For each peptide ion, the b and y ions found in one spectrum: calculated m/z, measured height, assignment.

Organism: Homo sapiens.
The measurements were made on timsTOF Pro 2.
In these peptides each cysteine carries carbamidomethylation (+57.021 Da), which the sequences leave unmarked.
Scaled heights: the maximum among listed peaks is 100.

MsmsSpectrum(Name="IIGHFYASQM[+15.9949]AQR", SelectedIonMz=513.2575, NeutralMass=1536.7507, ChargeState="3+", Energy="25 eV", mz_values=[366.197,374.215,521.250,568.324,649.309,712.841,731.388,736.341,802.425,807.378,889.457,970.441,1017.515,1117.510], intensity_values=[100,86,70,47,54,57,61,67,54,39,32,65,18,50], label=["b6++","y3+","y4+","b5+","y5+","y12++","b6+","y6+","b7+","y7+","b8+","y8+","b9+","y9+"])

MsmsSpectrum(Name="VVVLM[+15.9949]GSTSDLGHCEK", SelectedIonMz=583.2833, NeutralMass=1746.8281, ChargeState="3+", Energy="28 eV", mz_values=[298.213,411.297,436.186,558.332,567.248,595.759,630.266,669.277,725.819,743.350,775.353,858.377,945.409,1046.457,1190.511,1337.546], intensity_values=[41,75,59,49,95,93,65,100,83,62,91,47,49,46,23,38], label=["b3+","b4+","y3+","b5+","y10++","y11++","y5+","y12++","y13++","y6+","y14++","y7+","y8+","y9+","y11+","y12+"])

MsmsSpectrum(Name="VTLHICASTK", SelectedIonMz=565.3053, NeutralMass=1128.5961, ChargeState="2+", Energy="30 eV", mz_values=[248.160,451.266,564.350,566.260,679.344,724.381,795.418,816.403,882.450,929.487], intensity_values=[91,67,60,48,100,63,42,41,36,34], label=["y2+","b4+","b5+","y5+","y6+","b6+","b7+","y7+","b8+","y8+"])

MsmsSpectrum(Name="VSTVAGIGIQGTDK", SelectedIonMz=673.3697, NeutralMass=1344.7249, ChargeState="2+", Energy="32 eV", mz_values=[363.187,387.224,548.267,628.366,661.352,685.388,718.373,798.472,831.457,888.479,959.516,1058.584,1159.632,1246.664], intensity_values=[39,42,42,52,30,46,100,61,50,70,18,33,19,34], label=["y3+","b4+","y5+","b7+","y6+","b8+","y7+","b9+","y8+","y9+","y10+","y11+","y12+","y13+"])

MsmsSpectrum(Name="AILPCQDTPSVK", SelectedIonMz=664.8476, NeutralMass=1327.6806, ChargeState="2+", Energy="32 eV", mz_values=[298.213,395.265,430.266,646.341,774.399,934.430,1031.483,1144.567], intensity_values=[90,35,100,61,74,87,85,83], label=["b3+","b4+","y4+","y6+","y7+","y8+","y9+","y10+"])

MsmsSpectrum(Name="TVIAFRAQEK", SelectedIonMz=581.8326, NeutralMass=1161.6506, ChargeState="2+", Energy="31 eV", mz_values=[314.207,385.245,532.313,631.352,778.421,849.458,962.542], intensity_values=[95,78,100,53,100,97,65], label=["b3+","b4+","b5+","y5+","y6+","y7+","y8+"])

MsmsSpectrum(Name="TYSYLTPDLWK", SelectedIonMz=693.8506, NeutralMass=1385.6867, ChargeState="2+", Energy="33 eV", mz_values=[265.118,352.150,628.298,658.356,759.404,872.488,1035.551,1122.583,1285.646], intensity_values=[68,29,26,77,100,62,27,79,31], label=["b2+","b3+","b5+","y5+","y6+","y7+","y8+","y9+","y10+"])

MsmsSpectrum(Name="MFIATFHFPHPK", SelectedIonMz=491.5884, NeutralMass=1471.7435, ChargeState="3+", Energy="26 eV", mz_values=[478.277,505.764,541.283,597.825,625.346,671.359,762.405,1010.521,1081.558], intensity_values=[58,68,100,84,58,70,68,27,34], label=["y4+","y8++","y9++","y10++","y5+","y11++","y6+","y8+","y9+"])